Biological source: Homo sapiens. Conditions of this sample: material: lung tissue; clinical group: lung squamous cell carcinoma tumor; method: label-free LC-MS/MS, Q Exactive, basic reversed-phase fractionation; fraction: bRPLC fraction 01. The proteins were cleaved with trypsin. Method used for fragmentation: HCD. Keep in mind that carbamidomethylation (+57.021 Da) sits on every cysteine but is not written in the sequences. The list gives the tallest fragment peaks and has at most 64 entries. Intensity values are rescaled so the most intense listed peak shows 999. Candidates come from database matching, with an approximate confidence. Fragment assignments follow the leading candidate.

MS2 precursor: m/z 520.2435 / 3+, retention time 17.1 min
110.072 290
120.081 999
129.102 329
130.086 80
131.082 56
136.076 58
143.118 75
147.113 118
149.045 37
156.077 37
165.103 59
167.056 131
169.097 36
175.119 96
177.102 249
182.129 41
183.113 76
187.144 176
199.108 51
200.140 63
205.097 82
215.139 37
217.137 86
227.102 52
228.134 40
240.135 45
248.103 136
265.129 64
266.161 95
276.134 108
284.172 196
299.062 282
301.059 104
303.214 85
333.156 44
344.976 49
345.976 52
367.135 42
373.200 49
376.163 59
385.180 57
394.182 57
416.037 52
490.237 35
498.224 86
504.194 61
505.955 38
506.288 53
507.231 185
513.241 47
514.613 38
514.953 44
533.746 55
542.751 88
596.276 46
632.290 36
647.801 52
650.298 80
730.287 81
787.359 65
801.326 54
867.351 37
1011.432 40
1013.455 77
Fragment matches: 110.07 is Imm-H, 120.08 is Imm-F, 129.10 is y1-18, 130.09 is y1-17, 147.11 is y1, 169.10 is internal AP, 199.11 is internal PE-28, 200.14 is internal QV-28, 227.10 is internal PE, 228.13 is internal QV, 248.10 is b2, 266.16 is y2-18, 276.13 is internal FQ, 284.17 is y2, 367.14 is internal HND, 376.16 is b3, 385.18 is y6-18^2, 394.18 is y6^2, 498.22 is y8-18^2, 504.19 is internal HHND, 507.23 is y8^2, 513.24 is y4, 533.75 is y9-18^2, 542.75 is y9^2, 632.29 is y5-18, 647.80 is y11-17^2, 650.30 is y5, 730.29 is internal PEHHND, 787.36 is y6, 1013.46 is y8
Sequences that fit:
* [Carbamyl]-GFQVAPEHHNDHK (confidence 99%)
Modified residues: carbamylation on the N-terminus
Precursor mass error: +0.9 ppm
Explained intensity: 60%
From protein: Cytoplasmic aconitate hydratase (ACO1, P21399)
Residues: 401-413
Residues the ladder does not order: G1-F2, P6-E7, N10-D11